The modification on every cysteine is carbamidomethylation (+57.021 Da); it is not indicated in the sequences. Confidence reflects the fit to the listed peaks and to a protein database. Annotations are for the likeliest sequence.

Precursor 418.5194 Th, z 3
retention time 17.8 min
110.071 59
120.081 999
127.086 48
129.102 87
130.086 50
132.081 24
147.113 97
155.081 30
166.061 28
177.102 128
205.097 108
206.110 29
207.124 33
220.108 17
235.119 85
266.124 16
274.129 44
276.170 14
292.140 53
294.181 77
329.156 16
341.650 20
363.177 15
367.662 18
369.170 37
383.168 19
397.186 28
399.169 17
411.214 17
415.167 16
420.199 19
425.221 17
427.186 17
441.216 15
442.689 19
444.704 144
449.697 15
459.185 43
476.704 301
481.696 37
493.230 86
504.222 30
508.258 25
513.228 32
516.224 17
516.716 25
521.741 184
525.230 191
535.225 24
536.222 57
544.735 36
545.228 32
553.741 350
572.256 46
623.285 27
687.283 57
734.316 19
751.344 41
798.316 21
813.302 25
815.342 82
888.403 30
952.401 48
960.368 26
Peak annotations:
m/z 147.11: y(1)
m/z 294.18: y(2)
m/z 425.22: y(3)
m/z 572.26: y(4)
m/z 687.28: y(5)
m/z 815.34: y(6)
m/z 952.40: y(7)
m/z 476.70: y(7)^2
m/z 525.23: y(8)^2
m/z 553.74: y(9)^2
m/z 205.10: b(2)
m/z 220.11: b(4)^2
m/z 341.65: b(6)^2
m/z 415.17: b(7)^2
m/z 960.37: b(8)
m/z 129.10: y(1)-H2O
m/z 130.09: y(1)-NH3
m/z 276.17: y(2)-H2O
m/z 508.26: y(4)-CH4SO
m/z 623.29: y(5)-CH4SO
m/z 751.34: y(6)-CH4SO
m/z 798.32: y(6)-NH3
m/z 399.17: y(6)-H2O^2
m/z 888.40: y(7)-CH4SO
m/z 444.70: y(7)-CH4SO^2
m/z 493.23: y(8)-CH4SO^2
m/z 516.22: y(8)-H2O^2
m/z 516.72: y(8)-NH3^2
m/z 521.74: y(9)-CH4SO^2
m/z 544.74: y(9)-H2O^2
m/z 177.10: a(2)
m/z 397.19: parent-CH4SO^3
m/z 127.09: int. GP-CO
m/z 155.08: int. GP
m/z 207.12: int. PH-CO
m/z 235.12: int. PH
m/z 266.12: int. HQ
m/z 292.14: int. GPH
m/z 363.18: int. PHQ
m/z 420.20: int. GPHQ
m/z 110.07: imm(H)
m/z 120.08: imm(F)
Likeliest peptide: FGPHQDM[+15.9949]MFK
Match confidence: 75%
Close rivals: FGPHQDMM[+15.9949]FK (prob. 20%)
The fragments leave the site open.
Taxon: Escherichia coli

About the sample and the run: Organism: Escherichia coli. Digestion: trypsin. Run on Orbitrap Astral.